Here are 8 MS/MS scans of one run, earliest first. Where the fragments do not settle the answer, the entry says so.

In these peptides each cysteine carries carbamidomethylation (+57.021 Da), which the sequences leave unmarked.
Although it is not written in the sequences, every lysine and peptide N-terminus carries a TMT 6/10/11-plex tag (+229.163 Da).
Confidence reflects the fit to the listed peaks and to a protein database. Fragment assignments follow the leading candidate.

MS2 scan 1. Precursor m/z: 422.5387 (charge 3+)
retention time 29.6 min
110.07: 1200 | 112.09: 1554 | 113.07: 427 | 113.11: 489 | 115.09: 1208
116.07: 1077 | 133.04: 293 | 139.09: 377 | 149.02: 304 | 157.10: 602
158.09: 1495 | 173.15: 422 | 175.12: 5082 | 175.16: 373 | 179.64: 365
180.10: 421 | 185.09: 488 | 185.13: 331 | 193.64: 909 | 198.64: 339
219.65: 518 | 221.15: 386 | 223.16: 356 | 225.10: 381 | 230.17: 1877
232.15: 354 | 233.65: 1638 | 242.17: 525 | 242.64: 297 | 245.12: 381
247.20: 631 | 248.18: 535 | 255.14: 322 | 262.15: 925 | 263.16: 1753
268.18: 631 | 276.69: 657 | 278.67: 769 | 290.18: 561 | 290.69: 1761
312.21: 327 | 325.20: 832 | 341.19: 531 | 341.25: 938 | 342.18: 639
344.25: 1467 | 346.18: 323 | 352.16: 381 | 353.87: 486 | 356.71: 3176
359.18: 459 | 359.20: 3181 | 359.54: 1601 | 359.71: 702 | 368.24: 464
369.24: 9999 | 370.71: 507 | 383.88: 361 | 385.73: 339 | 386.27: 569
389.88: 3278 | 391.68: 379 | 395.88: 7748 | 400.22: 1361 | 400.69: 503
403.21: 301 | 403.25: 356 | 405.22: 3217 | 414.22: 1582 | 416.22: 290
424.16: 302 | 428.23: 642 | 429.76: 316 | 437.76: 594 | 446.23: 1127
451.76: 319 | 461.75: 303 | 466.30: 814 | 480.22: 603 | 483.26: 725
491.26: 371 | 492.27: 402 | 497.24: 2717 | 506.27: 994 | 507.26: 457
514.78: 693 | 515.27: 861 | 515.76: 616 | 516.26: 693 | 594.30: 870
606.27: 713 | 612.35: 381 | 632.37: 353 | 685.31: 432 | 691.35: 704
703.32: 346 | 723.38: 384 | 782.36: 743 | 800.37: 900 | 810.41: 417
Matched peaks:
- y1, 175.12
- y2, 262.15
- y3, 359.20
- y3++, 180.10
- b1, 386.27
- b1++, 193.64
- b2++, 242.17
- b3++, 290.69
- b4++, 370.71
- y1-NH3, 158.09
- y2-NH3, 245.12
- y3-H2O, 341.19
- y3-NH3, 342.18
- y4-H3PO4, 428.23
- y6-H3PO4, 685.31
- y7-H3PO4, 782.36
- y7-H3PO4++, 391.68
- b2-NH3, 466.30
- b2-NH3++, 233.65
- b4-NH3, 723.38
- b5-H3PO4++, 405.22
- precursor-H3PO4+++, 389.88
- R-NH3 immonium, 112.09
- C(cam) immonium, 133.04
- whole tag, 230.17
Leading candidate: RPPCS[Phospho]PSR
Confidence: 0.99
Formula: C46[13C]4H86N16[15N]O17PS
Mass error: -0.6 ppm
Explained intensity: 32%
Bond coverage: 7 of 7
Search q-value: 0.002
Measured neutral mass: 1264.594 Da

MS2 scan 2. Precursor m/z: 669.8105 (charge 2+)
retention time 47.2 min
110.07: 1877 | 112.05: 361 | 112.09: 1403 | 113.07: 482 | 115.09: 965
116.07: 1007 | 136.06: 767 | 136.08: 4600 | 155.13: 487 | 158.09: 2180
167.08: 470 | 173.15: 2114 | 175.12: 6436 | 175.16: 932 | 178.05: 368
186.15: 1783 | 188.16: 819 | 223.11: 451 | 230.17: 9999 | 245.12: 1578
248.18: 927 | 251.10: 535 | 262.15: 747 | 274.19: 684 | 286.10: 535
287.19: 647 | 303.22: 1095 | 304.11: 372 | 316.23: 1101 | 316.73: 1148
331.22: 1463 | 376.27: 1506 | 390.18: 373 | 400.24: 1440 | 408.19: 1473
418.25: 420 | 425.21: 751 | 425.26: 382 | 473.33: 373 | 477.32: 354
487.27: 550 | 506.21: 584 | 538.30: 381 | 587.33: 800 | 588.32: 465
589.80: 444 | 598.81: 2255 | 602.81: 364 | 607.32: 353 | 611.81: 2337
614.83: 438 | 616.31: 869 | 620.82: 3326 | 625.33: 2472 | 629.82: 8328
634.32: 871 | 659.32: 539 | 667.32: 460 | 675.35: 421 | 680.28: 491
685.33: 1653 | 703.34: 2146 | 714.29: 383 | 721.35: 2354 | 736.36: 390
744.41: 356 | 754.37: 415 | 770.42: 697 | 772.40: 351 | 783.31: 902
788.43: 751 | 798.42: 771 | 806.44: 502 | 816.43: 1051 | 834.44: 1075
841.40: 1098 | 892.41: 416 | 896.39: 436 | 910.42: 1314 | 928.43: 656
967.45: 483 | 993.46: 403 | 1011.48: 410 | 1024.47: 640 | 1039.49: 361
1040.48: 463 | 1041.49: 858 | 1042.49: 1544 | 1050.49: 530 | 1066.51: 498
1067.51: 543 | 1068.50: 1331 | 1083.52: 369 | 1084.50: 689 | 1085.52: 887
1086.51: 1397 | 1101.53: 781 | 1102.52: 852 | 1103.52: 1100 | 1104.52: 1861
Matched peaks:
- y1, 175.12
- y2, 262.15
- y3, 425.21
- y4, 538.30
- y5, 625.33
- y6, 754.37
- y7, 841.40
- b1, 331.22
- b4, 714.29
- y1-NH3, 158.09
- y2-NH3, 245.12
- y3-NH3, 408.19
- y5-H2O, 607.32
- y6-H2O, 736.36
- y8-H3PO4, 910.42
- b2-H3PO4, 400.24
- b3-H3PO4, 487.27
- b4-H3PO4, 616.31
- b5-H3PO4, 703.34
- b5-H2O, 783.31
- b6-H3PO4, 816.43
- b6-H2O, 896.39
- a1, 303.22
- precursor-H3PO4++, 620.82
- int SES-H2O, 286.10
- int SES, 304.11
- R-NH3 immonium, 112.09
- Y immonium, 136.08
- whole tag, 230.17
Leading candidate: TS[Phospho]SESIYSR
Confidence: 0.60
Alternative assignments: TSS[Phospho]ESIYSR [0.35]
The fragments leave the site open.
Measured neutral mass: 1337.606 Da

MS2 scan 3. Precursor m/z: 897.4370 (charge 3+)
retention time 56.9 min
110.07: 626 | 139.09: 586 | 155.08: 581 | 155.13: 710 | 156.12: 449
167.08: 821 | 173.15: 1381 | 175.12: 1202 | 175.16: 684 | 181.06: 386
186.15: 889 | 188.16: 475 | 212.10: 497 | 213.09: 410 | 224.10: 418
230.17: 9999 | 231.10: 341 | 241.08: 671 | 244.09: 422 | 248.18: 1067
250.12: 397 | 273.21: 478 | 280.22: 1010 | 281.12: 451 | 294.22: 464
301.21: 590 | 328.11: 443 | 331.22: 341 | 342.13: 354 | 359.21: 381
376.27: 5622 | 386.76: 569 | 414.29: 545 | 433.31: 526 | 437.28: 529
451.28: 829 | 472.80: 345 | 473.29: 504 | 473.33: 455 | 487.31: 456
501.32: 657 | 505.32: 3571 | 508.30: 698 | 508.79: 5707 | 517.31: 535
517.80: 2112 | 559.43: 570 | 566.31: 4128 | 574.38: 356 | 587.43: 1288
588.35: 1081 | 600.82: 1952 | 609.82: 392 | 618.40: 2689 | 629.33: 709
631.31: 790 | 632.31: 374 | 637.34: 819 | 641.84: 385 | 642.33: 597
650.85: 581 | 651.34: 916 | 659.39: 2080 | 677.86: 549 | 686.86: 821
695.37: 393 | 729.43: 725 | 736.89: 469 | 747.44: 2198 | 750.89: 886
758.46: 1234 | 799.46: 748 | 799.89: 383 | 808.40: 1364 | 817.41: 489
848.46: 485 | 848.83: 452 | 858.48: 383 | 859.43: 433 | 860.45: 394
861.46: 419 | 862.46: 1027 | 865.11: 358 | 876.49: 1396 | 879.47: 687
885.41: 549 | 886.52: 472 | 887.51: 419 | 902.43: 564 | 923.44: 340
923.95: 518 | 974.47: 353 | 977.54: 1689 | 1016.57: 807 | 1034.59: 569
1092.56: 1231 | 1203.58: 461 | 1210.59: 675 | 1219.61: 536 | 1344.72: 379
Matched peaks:
- y1, 376.27
- y2, 505.32
- y3, 618.40
- y4, 747.44
- y5, 876.49
- y7, 1092.56
- b1, 587.43
- b1++, 294.22
- b3++, 386.76
- b4++, 451.28
- b5, 1016.57
- b5++, 508.79
- b6++, 566.31
- y2-H2O, 487.31
- y4-H2O, 729.43
- y5-H2O, 858.48
- y8-NH3, 1203.58
- b7-H3PO4++, 600.82
- b8-H3PO4++, 651.34
- b9-H3PO4++, 686.86
- b10-H3PO4++, 750.89
- b11-H3PO4++, 808.40
- b13-H3PO4++, 923.44
- a1, 559.43
- int TE-H2O, 213.09
- int TE, 231.10
- int QD, 244.09
- whole tag, 230.17
- b13-H3PO4++ iso1, 923.95
Leading candidate: KQGEDN[Deamidated]S[Phospho]TAQDTEELEK
Confidence: 0.90
Formula: C100[13C]12H184N24[15N]3O46P
Mass error: -1.8 ppm
Explained intensity: 53%
Bond coverage: 11 of 16
Measured neutral mass: 2689.289 Da

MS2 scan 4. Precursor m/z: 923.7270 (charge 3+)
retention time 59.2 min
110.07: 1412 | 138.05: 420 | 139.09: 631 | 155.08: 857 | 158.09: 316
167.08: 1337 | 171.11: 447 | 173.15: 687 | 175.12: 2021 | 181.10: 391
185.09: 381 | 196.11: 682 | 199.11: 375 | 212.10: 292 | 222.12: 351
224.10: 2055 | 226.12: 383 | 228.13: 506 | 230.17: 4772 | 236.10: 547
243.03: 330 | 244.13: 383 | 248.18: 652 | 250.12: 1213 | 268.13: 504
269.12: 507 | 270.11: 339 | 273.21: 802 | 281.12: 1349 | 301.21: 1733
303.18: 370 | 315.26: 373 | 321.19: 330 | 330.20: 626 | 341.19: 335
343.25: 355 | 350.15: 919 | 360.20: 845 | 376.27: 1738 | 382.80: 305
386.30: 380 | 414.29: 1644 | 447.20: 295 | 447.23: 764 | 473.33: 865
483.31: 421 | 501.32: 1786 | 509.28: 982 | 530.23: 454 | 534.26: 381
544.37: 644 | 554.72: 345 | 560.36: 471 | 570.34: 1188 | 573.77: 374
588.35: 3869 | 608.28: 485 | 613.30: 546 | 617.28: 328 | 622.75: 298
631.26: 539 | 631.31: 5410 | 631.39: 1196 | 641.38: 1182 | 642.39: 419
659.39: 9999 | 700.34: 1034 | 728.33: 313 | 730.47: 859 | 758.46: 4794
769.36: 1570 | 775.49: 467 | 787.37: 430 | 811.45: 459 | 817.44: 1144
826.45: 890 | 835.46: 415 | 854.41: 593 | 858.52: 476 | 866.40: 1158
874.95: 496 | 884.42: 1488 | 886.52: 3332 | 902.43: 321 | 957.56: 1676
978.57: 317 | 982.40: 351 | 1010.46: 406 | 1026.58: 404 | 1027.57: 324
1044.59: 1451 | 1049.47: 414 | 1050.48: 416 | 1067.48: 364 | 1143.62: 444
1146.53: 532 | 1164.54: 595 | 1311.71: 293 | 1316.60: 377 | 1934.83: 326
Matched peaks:
- y1, 175.12
- y2, 303.18
- y3, 360.20
- y4, 447.23
- y5, 534.26
- y6, 631.31
- y9, 982.40
- b1, 301.21
- b2, 414.29
- b3, 501.32
- b4, 588.35
- b5, 659.39
- b6, 758.46
- b7, 886.52
- b8, 957.56
- b9, 1044.59
- y1-NH3, 158.09
- y6-H2O, 613.30
- y7-H3PO4, 700.34
- y8-H3PO4, 787.37
- y9-H3PO4, 884.42
- y11-H3PO4++, 554.72
- b3-H2O, 483.31
- b4-H2O, 570.34
- b5-H2O, 641.38
- b9-H2O, 1026.58
- b9-NH3, 1027.57
- b12-H3PO4, 1311.71
- a1, 273.21
- a2, 386.30
- a3, 473.33
- a4, 560.36
- a5, 631.39
- a6, 730.47
- a7, 858.52
- int PG, 155.08
- int SP-H2O, 167.08
- int AV, 171.11
- int PT-H2O, 181.10
- int SP, 185.09
- int PT, 199.11
- int PGG, 212.10
- int VQ, 228.13
- whole tag, 230.17
Leading candidate: ALSSAVQASPTS[Phospho]PGGS[Phospho]PSS[Phospho]PSSGQR
Confidence: 0.70
Alternative assignments: ALSSAVQASPT[Phospho]SPGGS[Phospho]PSS[Phospho]PSSGQR [0.20]
The fragments leave the site open.
Measured neutral mass: 2768.159 Da

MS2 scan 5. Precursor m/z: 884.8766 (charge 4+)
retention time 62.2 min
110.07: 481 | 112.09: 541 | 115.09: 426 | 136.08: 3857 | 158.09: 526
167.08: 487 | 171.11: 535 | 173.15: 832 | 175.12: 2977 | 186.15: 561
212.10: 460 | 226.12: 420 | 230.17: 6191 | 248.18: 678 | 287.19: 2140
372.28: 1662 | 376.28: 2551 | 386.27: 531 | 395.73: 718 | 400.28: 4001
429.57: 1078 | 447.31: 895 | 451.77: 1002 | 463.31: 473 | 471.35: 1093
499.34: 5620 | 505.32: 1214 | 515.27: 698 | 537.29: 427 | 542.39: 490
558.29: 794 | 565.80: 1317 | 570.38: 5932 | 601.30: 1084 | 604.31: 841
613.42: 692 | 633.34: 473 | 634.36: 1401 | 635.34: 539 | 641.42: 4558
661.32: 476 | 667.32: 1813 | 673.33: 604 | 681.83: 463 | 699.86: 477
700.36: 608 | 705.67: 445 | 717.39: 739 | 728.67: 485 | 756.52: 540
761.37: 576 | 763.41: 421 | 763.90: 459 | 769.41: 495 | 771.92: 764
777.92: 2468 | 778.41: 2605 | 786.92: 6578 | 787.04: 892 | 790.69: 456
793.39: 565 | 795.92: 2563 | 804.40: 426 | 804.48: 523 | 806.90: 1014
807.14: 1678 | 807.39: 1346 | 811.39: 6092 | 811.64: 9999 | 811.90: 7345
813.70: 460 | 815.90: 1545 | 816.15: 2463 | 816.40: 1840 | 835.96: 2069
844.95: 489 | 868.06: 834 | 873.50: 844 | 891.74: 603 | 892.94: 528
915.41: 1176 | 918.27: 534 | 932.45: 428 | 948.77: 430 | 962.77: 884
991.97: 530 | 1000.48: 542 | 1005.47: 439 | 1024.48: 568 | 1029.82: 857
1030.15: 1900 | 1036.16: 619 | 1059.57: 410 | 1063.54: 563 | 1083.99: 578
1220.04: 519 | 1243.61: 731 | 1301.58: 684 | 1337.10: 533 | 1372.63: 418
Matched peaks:
- y1, 376.28
- y2, 505.32
- y3, 634.36
- y4++, 395.73
- y7++, 537.29
- y8++, 565.80
- y9+++, 429.57
- y11+++, 515.27
- y12+++, 558.29
- y13+++, 601.30
- b1, 287.19
- b2, 400.28
- b3, 499.34
- b4, 570.38
- b5, 641.42
- b6, 804.48
- y9-NH3++, 635.34
- y10-NH3++, 699.86
- y11-NH3++, 763.90
- y13-NH3++, 892.94
- y15-H3PO4++, 1000.48
- b7-H3PO4, 873.50
- b9-H3PO4, 1059.57
- a2, 372.28
- a3, 471.35
- a4, 542.39
- a5, 613.42
- int GGP, 212.10
- R-NH3 immonium, 112.09
- Y immonium, 136.08
- whole tag, 230.17
- y10-NH3++ iso1, 700.36
Leading candidate: GLVAAYS[Phospho]GES[Phospho]DS[Phospho]EEEQERGGPEREEK
Confidence: 0.95
Formula: C131[13C]8H223N36[15N]2O63P3
Mass error: -1.8 ppm
Explained intensity: 38%
Bond coverage: 16 of 25
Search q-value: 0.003
Measured neutral mass: 3535.477 Da

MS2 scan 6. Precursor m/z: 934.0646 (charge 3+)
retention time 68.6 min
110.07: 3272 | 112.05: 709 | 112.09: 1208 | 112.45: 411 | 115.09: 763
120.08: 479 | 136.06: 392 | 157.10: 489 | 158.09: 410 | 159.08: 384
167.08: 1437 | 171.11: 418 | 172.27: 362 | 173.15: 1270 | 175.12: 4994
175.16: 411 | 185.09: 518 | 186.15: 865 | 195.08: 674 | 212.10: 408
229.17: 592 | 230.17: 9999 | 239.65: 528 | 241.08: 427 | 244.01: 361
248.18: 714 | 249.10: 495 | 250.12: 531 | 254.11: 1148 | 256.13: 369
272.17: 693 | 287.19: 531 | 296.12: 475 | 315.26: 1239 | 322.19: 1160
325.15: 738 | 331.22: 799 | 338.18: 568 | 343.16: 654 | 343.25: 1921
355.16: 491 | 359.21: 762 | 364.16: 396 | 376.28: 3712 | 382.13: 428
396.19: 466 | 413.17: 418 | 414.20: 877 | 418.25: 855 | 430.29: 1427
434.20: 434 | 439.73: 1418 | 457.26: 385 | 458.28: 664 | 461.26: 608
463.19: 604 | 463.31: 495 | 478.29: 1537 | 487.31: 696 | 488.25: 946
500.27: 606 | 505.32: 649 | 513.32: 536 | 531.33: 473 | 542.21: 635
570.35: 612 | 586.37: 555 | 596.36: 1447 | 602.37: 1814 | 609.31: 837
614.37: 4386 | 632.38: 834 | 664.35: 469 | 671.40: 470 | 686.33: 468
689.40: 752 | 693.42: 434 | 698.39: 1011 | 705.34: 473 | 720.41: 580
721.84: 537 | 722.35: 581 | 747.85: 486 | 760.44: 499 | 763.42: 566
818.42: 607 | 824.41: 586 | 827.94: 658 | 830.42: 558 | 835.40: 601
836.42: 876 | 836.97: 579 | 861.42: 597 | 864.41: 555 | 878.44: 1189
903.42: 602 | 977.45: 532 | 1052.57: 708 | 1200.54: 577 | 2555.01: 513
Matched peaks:
- y1, 175.12
- y2, 331.22
- y3, 478.29
- y3++, 239.65
- y7, 878.44
- y7++, 439.73
- b1, 343.25
- b2, 430.29
- b3, 531.33
- b4, 632.38
- y1-NH3, 158.09
- y3-NH3, 461.26
- y5-NH3, 705.34
- y7-NH3, 861.42
- b3-H2O, 513.32
- b4-H2O, 614.37
- a1, 315.26
- int HED, 382.13
- H immonium, 110.07
- R-NH3 immonium, 112.09
- F immonium, 120.08
- whole tag, 230.17
Leading candidate: LSTTPS[Phospho]PTS[Phospho]S[Phospho]LHEDGVEDFRR
Confidence: 0.25
Alternative assignments: LSTTPS[Phospho]PT[Phospho]SS[Phospho]LHEDGVEDFRR [0.15]; LSTTPS[Phospho]PT[Phospho]S[Phospho]SLHEDGVEDFRR [0.15]; LSTT[Phospho]PS[Phospho]PTS[Phospho]SLHEDGVEDFRR [0.05]
The fragments leave the site open.
Measured neutral mass: 2799.172 Da

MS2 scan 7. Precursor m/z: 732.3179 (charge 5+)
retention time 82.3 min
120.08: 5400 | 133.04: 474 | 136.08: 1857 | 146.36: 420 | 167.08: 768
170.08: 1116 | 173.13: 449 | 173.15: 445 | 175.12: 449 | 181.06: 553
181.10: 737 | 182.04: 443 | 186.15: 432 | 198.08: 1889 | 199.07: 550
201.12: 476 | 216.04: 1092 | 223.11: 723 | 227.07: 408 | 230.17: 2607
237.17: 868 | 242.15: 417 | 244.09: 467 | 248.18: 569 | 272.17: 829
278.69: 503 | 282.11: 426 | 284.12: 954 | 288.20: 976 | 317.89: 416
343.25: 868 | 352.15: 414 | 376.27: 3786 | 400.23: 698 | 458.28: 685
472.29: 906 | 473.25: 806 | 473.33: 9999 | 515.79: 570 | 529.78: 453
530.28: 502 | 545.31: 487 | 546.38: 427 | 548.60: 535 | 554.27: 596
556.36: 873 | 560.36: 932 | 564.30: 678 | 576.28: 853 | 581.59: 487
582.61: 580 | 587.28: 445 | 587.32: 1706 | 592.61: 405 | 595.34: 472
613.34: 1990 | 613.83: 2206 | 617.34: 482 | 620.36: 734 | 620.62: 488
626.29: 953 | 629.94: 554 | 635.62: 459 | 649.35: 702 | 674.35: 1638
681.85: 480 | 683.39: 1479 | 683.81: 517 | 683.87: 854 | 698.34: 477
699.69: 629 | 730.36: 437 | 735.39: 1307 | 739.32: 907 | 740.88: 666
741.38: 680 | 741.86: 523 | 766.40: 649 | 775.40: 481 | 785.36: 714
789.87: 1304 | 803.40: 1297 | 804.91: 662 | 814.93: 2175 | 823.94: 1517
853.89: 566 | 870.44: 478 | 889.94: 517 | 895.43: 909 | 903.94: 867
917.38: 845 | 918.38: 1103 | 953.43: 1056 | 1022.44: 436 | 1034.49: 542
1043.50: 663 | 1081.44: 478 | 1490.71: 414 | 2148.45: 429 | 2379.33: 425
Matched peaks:
- y1, 376.27
- y2, 473.33
- y2++, 237.17
- y3, 620.36
- y4, 735.39
- b1, 343.25
- b2, 472.29
- b3, 587.32
- b4, 674.35
- b5, 803.40
- b7++, 529.78
- b10++, 698.34
- y3-CH4SO, 556.36
- y13-H2O++, 918.38
- b8-H3PO4++, 564.30
- b9-H3PO4++, 613.83
- b10-H3PO4++, 649.35
- b12-H3PO4++, 789.87
- b13-H3PO4++, 853.89
- a5, 775.40
- F immonium, 120.08
- whole tag, 230.17
- b7++ iso1, 530.28
Leading candidate: LEDSEVRS[Phospho]VAS[Phospho]NQSEMEFS[Phospho]SLQDM[Oxidation]PK
Confidence: 0.35
Alternative assignments: LEDSEVRS[Phospho]VAS[Phospho]NQS[Phospho]EMEFSSLQDM[Oxidation]PK [0.30]; LEDSEVRS[Phospho]VAS[Phospho]NQSEMEFSS[Phospho]LQDM[Oxidation]PK [0.30]
The fragments leave the site open.
Measured neutral mass: 3656.553 Da

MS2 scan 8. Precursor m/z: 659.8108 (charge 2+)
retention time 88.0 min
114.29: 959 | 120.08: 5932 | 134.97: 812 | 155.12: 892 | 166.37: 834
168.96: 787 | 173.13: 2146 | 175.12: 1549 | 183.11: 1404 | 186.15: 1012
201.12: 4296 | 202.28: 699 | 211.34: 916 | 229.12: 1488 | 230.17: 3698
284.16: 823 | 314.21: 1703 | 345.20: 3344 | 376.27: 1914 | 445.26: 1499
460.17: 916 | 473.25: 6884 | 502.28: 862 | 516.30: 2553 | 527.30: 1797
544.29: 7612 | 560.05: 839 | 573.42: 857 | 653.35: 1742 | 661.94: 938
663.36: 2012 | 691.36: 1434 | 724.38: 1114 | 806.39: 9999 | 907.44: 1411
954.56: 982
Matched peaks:
- b1, 345.20
- b2, 473.25
- b3, 544.29
- b4, 691.36
- b5, 806.39
- b6, 907.44
- y2-H3PO4, 201.12
- y3-H3PO4, 314.21
- a2, 445.26
- a3, 516.30
- a4, 663.36
- F immonium, 120.08
- whole tag, 230.17
Leading candidate: DQAFDTLS[Phospho]L
Confidence: 0.99
Formula: C52[13C]4H89N11[15N]O22P
Mass error: +1.1 ppm
Explained intensity: 67%
Bond coverage: 6 of 8
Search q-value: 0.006
Measured neutral mass: 1317.607 Da

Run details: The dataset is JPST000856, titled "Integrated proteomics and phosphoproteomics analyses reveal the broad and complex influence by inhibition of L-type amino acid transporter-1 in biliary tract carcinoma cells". Species: Homo sapiens. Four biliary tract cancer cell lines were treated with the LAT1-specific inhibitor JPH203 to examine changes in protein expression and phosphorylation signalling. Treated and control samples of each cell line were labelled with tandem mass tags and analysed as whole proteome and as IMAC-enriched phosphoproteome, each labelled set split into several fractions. Sample details: strain: HuCCT1; material: biliary tract cancer cells; extract: IMAC phosphopeptide enrichment. Digestion: trypsin. Acquisition instrument: Q Exactive.